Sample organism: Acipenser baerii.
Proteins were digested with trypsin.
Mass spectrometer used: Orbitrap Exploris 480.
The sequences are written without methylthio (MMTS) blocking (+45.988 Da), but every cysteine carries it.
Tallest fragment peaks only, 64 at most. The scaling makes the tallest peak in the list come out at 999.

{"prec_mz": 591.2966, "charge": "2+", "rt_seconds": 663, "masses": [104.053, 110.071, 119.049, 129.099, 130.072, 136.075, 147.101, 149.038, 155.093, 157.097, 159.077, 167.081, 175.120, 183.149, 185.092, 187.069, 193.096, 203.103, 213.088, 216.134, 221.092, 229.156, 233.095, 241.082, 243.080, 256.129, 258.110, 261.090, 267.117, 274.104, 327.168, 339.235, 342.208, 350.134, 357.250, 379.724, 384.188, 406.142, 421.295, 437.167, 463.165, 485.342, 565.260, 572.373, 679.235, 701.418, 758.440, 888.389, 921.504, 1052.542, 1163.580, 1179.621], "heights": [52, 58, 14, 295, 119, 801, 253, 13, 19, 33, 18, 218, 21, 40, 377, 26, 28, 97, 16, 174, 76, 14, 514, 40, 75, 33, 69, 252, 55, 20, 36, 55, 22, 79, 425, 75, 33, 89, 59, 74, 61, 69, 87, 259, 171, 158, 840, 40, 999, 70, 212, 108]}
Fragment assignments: Imm-M (104.053); Imm-Y (136.075); GE-CO internal (159.077); GE internal (187.069); YG-CO internal (193.096); SK internal (216.134); YG internal (221.092); a2 (233.095); b2-H2O (243.080); b2 (261.090); GES internal (274.104); y6-H2O++ (342.208); YGE internal (350.134); y3 (357.250); y7++ (379.724); b3-H2O (406.142); YGES internal (437.167); b4-H2O (463.165); y4 (485.342); y5 (572.373); b6-H2O (679.235); y6 (701.418); y7 (758.440); y8 (921.504); y9 (1052.542)
Call: EMYGESKPLK
Assignment confidence: 99%
Modified residues: none | Elemental formula: C52H84N12O17S | Calculated monoisotopic mass: 1180.5798 Da | Precursor mass error: -1.0 ppm | Matched intensity: 69% | Backbone bonds with an ion: 7 of 9 | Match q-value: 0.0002 | From protein: Adenosylhomocysteinase (ahcy-a, A0AAD8FX10) | Residues whose order the peaks leave open: P8-K10